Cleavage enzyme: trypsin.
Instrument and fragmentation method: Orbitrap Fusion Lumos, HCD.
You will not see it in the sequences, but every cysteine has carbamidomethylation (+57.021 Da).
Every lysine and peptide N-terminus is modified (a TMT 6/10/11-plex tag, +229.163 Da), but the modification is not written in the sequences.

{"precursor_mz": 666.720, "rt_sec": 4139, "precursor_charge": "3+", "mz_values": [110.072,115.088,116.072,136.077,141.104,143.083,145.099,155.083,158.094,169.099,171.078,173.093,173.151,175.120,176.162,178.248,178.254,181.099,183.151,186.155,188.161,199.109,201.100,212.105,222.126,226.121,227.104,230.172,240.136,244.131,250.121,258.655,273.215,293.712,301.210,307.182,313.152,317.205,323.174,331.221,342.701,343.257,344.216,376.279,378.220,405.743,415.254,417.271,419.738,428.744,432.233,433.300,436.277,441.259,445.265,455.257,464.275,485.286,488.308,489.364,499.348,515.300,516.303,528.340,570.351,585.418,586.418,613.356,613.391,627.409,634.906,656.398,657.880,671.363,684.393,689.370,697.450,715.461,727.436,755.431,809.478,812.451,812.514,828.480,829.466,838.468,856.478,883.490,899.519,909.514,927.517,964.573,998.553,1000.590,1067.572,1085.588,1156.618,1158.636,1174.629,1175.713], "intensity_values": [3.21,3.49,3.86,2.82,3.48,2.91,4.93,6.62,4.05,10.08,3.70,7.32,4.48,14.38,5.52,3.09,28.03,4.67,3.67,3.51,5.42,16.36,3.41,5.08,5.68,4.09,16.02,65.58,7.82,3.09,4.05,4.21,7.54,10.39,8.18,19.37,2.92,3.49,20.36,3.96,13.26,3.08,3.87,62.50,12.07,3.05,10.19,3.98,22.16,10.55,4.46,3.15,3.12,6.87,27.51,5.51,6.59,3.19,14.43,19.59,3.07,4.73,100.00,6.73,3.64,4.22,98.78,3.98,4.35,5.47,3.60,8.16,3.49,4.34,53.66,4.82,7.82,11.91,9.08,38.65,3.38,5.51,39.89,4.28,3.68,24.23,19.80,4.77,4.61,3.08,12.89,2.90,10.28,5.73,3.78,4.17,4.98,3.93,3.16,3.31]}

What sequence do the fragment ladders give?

Precursor record: m/z 666.720 | charge 3+ | neutral mass 1997.138 Da.

Reading from the C-terminal end, the y series starts at water plus a proton (19.018):
y1 376.279: +357.261 = K(+229.16)
y2 489.364: +113.085 = L/I
y3 586.418: +97.054 = P
y4 715.461: +129.043 = E
y5 812.514: +97.053 = P
y7 1000.590: +188.076 = a gap consistent with G + M, or S + T
The last y ion falls 997.56 short of MH+, which corresponds to an unassigned stretch

The b series is read from the N-terminus and starts from a proton (1.007):
b1 317.205: +316.198 = S with the terminal +229.16
b2 445.265: +128.060 = Q
b3 516.303: +71.038 = A
b4 613.356: +97.053 = P
b5 684.393: +71.037 = A
b6 755.431: +71.038 = A
b7 856.478: +101.047 = T
b8 927.517: +71.039 = A
b9 998.553: +71.036 = A
b10 1085.588: +87.035 = S

Between the cleavages of b 1085.588 and y 812.514, by the precursor mass: 101.05 = T

This spectrum was matched to SQAPAATAASTPEPIK, which has a computed mass of 1997.120 Da. The mass differences alone cannot distinguish L from I.

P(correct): 99%
Assigned peaks:
376.279: y1
489.364: y2
586.418: y3
293.712: y3²⁺
715.461: y4
812.514: y5
1000.590: y7
657.880: y11²⁺
317.205: b1
445.265: b2
516.303: b3
613.356: b4
684.393: b5
755.431: b6
856.478: b7
927.517: b8
998.553: b9
1085.588: b10
697.450: y4-H2O
838.468: b7-H2O
909.514: b8-H2O
1067.572: b10-H2O
417.271: a2
488.308: a3
656.398: a5
727.436: a6
828.480: a7
899.519: a8
115.088: AA-CO internal
141.104: AP-CO internal
143.083: AA internal
145.099: AT-CO internal
155.083: AT-H2O internal
169.099: AP internal
173.093: AT internal
181.099: TP-H2O internal
199.109: TP internal
226.121: AAT-H2O internal
227.104: PE internal
240.136: APA internal
244.131: AAT internal
230.172: whole tag